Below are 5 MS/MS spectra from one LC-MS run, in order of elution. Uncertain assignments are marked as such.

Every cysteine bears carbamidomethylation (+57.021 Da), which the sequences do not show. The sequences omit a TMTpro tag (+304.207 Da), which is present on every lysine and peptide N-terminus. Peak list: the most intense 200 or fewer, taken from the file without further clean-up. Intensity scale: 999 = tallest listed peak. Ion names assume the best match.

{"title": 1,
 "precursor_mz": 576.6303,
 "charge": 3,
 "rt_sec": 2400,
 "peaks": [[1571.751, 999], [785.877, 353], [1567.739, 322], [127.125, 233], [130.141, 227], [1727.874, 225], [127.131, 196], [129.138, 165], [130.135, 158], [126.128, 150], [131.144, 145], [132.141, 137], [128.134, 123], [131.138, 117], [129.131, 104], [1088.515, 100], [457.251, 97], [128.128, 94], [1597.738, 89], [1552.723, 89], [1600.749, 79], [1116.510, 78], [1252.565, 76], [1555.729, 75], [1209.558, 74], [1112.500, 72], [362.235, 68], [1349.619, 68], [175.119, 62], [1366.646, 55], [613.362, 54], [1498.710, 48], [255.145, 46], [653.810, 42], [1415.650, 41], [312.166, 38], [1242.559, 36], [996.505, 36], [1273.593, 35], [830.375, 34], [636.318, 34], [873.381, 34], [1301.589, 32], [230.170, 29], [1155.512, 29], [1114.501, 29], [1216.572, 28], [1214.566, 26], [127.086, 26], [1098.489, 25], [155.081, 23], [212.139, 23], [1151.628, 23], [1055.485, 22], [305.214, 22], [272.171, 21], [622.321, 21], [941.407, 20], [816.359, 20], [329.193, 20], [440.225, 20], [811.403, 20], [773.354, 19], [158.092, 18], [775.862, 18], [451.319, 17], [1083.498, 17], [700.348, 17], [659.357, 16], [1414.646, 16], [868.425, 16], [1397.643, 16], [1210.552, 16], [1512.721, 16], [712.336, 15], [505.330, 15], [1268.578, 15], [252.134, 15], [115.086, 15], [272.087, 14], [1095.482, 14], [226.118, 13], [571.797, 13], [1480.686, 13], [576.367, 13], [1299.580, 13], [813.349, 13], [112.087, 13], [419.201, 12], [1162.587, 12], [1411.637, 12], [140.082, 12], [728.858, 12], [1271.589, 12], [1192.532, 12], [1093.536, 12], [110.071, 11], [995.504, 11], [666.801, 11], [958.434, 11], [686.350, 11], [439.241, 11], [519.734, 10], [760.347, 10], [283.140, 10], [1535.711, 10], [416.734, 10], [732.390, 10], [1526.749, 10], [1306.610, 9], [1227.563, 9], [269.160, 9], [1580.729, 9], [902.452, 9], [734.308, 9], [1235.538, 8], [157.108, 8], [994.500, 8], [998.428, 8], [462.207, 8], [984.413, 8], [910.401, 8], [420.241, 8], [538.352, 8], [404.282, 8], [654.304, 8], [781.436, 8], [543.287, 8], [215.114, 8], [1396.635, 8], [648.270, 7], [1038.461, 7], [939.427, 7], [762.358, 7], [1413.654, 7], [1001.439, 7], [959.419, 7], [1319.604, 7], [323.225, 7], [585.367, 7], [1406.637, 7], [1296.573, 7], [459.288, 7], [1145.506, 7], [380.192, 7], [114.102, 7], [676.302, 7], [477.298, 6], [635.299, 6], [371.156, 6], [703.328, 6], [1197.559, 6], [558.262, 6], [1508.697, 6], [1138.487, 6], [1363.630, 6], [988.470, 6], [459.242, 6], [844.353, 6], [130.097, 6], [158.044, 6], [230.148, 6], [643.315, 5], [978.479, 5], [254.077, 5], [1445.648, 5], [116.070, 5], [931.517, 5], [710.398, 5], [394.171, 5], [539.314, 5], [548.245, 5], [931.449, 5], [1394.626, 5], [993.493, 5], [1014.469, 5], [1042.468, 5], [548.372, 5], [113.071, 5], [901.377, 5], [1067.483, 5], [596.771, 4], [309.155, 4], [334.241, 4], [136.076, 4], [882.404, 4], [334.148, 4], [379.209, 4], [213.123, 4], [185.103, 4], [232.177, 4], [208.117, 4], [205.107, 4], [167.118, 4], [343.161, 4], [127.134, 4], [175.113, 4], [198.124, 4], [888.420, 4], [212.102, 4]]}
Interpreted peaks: none
ID: unassigned

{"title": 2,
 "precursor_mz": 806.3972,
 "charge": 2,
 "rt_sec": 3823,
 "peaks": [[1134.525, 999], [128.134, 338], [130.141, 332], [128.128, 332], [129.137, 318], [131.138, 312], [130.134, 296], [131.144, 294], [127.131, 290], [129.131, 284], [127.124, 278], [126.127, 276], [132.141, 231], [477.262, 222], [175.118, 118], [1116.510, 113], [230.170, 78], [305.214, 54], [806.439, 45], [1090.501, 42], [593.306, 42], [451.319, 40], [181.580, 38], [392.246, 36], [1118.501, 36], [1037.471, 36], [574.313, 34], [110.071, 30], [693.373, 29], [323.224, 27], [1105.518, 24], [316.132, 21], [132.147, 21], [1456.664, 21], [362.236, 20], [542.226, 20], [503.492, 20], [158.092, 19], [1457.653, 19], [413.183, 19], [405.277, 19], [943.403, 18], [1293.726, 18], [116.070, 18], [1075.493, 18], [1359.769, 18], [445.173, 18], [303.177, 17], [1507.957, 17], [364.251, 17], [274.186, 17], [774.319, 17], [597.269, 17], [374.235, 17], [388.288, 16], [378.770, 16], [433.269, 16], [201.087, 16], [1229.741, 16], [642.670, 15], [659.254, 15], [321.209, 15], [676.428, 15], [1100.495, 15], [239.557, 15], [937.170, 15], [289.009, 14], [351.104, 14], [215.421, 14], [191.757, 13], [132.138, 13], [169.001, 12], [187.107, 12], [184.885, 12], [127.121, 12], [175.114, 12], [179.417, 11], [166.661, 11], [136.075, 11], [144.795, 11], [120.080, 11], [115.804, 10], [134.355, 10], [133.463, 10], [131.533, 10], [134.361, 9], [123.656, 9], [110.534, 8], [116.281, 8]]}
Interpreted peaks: 175.12 y1 +R, 274.19 y2 +V, 593.31 y5 +MTS, 1037.47 y9, 1134.53 y10 +P, 362.24 b1 +G, 477.26 b2 +D, 574.31 b3 +P, 158.09 y1-NH3, 1116.51 y10-H2O, 187.11 internal SV, 316.13 internal PMS, 413.18 internal PPMS, 445.17 internal PMSE, 542.23 internal PPMSE, 305.21 intact tag, 126.13 tag reporter, 127.12 tag reporter, 127.12 tag reporter, 127.13 tag reporter, 128.13 tag reporter, 128.13 tag reporter, 129.13 tag reporter, 129.14 tag reporter, 130.13 tag reporter, 130.14 tag reporter, 131.14 tag reporter, 131.14 tag reporter, 132.14 tag reporter, 132.14 tag reporter, 132.15 tag reporter
ID: GDPPMSEMTSVR via the M+1 peak
Confidence: 99%
Could also be: n/a
Mods: only the fixed ones
Cleavages seen: 6 of 11
Order taken from the database: P4-E7, M8-S10

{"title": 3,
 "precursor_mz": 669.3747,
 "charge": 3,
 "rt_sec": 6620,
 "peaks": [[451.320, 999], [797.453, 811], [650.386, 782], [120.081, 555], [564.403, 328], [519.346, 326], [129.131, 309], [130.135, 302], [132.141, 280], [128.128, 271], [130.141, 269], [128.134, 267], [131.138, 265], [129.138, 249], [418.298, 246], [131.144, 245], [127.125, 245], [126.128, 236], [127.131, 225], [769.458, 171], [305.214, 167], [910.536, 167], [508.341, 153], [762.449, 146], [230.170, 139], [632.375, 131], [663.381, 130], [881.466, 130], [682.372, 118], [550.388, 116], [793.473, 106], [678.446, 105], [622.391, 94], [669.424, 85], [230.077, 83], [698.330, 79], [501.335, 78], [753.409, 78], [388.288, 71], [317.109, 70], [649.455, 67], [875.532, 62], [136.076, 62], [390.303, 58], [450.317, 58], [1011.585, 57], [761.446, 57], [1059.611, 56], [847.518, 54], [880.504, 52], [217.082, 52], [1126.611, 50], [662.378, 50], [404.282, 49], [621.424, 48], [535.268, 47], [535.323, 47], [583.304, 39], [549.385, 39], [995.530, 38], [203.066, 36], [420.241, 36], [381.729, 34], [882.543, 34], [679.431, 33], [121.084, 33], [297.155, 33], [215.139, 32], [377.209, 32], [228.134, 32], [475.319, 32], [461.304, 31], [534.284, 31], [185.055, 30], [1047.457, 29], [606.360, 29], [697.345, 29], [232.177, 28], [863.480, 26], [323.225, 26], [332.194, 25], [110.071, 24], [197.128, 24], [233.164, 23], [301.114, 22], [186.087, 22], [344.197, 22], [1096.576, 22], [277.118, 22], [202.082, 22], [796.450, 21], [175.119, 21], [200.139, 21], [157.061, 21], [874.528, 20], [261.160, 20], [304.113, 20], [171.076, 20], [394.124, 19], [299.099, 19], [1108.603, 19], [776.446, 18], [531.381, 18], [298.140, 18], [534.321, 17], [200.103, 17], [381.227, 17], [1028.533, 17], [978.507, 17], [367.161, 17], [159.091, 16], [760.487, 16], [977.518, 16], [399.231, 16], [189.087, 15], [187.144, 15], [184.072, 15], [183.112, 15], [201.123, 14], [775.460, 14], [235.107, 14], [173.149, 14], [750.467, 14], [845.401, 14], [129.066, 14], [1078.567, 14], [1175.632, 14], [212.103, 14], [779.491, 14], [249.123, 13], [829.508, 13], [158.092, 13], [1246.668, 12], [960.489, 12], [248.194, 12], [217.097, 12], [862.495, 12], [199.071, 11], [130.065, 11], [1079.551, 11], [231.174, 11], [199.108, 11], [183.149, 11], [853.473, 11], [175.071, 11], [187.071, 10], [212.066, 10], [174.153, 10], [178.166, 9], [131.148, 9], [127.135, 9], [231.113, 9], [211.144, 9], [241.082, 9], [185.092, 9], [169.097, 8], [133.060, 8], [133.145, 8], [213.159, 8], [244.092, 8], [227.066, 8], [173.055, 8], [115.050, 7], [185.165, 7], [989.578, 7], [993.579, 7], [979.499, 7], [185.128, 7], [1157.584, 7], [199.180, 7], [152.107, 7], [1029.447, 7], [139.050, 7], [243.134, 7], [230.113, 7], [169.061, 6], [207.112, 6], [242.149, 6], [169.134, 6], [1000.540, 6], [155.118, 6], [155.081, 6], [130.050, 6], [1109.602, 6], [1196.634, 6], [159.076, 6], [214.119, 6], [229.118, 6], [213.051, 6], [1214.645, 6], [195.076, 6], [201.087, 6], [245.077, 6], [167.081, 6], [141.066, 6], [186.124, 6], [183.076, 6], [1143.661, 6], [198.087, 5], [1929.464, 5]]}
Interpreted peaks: 451.32 y1 +K, 564.40 y2 +I, 679.43 y3 +N[+0.9840], 793.47 y4 +N, 880.50 y5 +S, 995.53 y6 +D, 1096.58 y7 +T, 418.30 b1 +L, 519.35 b2 +T, 650.39 b3 +M, 797.45 b4 +F, 910.54 b5 +L, 1011.59 b6 +T, 1126.61 b7 +D, 775.46 y4-H2O, 776.45 y4-NH3, 862.50 y5-H2O, 863.48 y5-NH3, 977.52 y6-H2O, 978.51 y6-NH3, 1078.57 y7-H2O, 1079.55 y7-NH3, 501.34 b2-H2O, 632.38 b3-H2O, 993.58 b6-H2O, 1108.60 b7-H2O, 390.30 a1, 622.39 a3, 769.46 a4, 882.54 a5, 175.07 internal DS-CO, 184.07 internal SN-H2O, 185.06 internal DS-H2O, 187.14 internal LT-CO, 189.09 internal TD-CO, 197.13 internal LT-H2O, 199.07 internal TD-H2O, 201.12 internal N[+0.9840]I-CO, 202.08 internal SN, 203.07 internal DS, 215.14 internal LT, 217.08 internal TD, 229.12 internal N[+0.9840]I, 230.08 internal NN[+0.9840], 233.16 internal FL-CO, 261.16 internal FL, 299.10 internal DSN-H2O, 304.11 internal TDS, 317.11 internal DSN, 120.08 immonium F, 305.21 intact tag, 126.13 tag reporter, 127.13 tag reporter, 127.13 tag reporter, 127.14 tag reporter, 128.13 tag reporter, 128.13 tag reporter, 129.13 tag reporter, 129.14 tag reporter, 130.14 tag reporter, 130.14 tag reporter, 131.14 tag reporter, 131.14 tag reporter, 131.15 tag reporter, 132.14 tag reporter, 133.15 tag reporter, 121.08 immonium F iso1, 1109.60 b7-H2O iso1
ID: LTMFLTDSNN[+0.9840]IK
Confidence: 55%
Could also be: LTMFLTDSN[+0.9840]NIK (prob. 45%)
The site of the modification is ambiguous.

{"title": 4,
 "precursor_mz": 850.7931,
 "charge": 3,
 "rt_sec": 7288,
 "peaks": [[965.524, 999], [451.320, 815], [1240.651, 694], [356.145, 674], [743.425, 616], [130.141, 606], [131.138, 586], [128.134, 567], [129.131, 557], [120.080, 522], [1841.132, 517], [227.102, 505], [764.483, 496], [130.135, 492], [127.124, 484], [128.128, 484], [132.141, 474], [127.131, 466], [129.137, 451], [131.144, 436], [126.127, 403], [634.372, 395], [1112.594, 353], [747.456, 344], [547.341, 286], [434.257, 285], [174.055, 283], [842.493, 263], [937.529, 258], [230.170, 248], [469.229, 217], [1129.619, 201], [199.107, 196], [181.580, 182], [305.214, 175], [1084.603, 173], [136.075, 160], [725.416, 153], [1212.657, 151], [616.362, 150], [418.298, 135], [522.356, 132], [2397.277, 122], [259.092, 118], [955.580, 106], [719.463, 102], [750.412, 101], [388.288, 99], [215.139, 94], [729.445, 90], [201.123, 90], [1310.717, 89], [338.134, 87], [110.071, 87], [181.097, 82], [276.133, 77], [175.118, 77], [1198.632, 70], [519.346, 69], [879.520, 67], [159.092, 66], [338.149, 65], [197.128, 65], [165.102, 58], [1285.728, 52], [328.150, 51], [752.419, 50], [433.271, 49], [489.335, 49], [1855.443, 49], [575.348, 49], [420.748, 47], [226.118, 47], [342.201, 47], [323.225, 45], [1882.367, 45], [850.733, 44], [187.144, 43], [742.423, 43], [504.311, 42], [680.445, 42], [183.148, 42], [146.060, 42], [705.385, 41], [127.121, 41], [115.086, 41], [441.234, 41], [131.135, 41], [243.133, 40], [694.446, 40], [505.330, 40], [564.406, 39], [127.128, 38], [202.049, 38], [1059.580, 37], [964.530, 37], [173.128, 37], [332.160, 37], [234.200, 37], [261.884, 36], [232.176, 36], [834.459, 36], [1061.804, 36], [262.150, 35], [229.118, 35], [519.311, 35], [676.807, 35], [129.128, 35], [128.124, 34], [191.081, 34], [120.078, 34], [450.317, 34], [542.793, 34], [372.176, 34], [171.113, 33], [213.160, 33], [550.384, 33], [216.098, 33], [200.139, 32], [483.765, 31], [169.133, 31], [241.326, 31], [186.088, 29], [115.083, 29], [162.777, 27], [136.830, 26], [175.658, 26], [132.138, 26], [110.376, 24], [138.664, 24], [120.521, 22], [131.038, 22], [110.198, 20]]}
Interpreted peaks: 451.32 y1 +K, 743.43 y3 +EY, 842.49 y4 +V, 955.58 y5 +L, 1310.72 y8 +PEE, 434.26 b1 +E, 547.34 b2 +I, 634.37 b3 +S, 747.46 b4 +L, 965.52 b5 +W[+31.9898], 1112.59 b6 +F, 1240.65 b7 +Q, 725.42 y3-H2O, 616.36 b3-H2O, 729.45 b4-H2O, 519.35 a2, 719.46 a4, 937.53 a5, 1084.60 a6, 1212.66 a7, 173.13 internal IS-CO, 199.11 internal PE-CO, 201.12 internal IS, 213.16 internal LV, 215.14 internal EL-CO, 226.12 internal QP, 227.10 internal PE, 229.12 internal VE, 243.13 internal EL, 259.09 internal EE, 276.13 internal FQ, 332.16 internal LW[+31.9898], 338.13 internal PEE-H2O, 342.20 internal ELV, 356.15 internal PEE, 372.18 internal EEL, 469.23 internal PEEL, 120.08 immonium F, 136.08 immonium Y, 159.09 immonium W, 305.21 intact tag, 126.13 tag reporter, 127.12 tag reporter, 127.12 tag reporter, 127.13 tag reporter, 127.13 tag reporter, 128.12 tag reporter, 128.13 tag reporter, 128.13 tag reporter, 129.13 tag reporter, 129.13 tag reporter, 129.14 tag reporter, 130.14 tag reporter, 130.14 tag reporter, 131.14 tag reporter, 131.14 tag reporter, 131.14 tag reporter, 132.14 tag reporter, 132.14 tag reporter
ID: EISLW[+31.9898]FQPEELVEYK
Confidence: 90%
Could also be: n/a
Mods: dioxidation on W5
Cleavages seen: 11 of 14
Order taken from the database: P8-E10, E13-Y14

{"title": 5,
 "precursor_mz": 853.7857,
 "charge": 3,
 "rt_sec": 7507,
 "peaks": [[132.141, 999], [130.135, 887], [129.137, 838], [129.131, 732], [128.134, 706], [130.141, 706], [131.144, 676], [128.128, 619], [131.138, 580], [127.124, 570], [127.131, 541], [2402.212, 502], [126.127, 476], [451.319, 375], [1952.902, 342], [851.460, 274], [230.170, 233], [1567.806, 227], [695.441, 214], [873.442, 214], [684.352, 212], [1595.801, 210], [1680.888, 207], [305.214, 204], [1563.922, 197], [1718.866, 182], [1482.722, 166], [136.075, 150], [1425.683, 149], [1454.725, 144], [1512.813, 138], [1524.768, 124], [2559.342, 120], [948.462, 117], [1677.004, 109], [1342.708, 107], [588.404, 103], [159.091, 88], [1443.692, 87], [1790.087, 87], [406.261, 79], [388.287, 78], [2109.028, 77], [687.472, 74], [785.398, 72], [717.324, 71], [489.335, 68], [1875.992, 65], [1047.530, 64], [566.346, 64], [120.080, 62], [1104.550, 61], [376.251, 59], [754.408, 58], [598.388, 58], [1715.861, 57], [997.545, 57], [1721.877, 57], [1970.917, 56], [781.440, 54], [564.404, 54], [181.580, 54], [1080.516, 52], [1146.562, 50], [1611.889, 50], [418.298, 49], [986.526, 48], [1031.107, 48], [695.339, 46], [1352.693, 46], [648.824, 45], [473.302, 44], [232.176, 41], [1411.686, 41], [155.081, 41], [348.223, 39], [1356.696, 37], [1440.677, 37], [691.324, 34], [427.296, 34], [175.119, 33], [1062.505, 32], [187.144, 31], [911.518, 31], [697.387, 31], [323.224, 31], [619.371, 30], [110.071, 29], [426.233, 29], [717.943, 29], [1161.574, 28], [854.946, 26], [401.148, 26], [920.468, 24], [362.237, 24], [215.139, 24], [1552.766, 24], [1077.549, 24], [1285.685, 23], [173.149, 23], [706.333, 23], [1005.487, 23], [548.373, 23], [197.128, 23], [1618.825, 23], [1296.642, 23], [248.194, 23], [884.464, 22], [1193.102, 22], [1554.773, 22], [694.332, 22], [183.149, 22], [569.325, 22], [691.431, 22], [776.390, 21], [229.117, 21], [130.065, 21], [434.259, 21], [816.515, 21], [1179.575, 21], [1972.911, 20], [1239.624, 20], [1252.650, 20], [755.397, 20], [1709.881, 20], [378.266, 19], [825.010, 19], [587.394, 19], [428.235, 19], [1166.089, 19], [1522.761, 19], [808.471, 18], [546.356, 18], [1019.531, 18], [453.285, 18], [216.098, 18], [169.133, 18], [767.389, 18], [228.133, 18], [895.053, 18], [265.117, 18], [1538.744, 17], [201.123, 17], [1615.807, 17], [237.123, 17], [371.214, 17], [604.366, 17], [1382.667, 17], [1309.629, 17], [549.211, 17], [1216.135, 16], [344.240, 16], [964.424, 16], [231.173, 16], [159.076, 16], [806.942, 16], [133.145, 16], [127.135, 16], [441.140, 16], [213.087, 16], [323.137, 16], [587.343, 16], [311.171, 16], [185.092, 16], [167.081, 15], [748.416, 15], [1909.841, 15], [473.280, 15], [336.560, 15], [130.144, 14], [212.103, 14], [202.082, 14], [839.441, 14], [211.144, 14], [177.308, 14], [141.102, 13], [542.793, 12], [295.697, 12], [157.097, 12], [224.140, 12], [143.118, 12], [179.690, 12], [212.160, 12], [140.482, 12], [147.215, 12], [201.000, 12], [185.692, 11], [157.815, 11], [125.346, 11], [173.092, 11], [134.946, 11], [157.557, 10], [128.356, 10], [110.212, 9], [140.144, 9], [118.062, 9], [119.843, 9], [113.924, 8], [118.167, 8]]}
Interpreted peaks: none
ID: no confident match

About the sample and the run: The biological source of the sample is Mus musculus. Experimental condition: material: chondrocytes; extract: total protein (unenriched); fraction: 05. Proteins were digested with trypsin. Acquired on Orbitrap Fusion Lumos.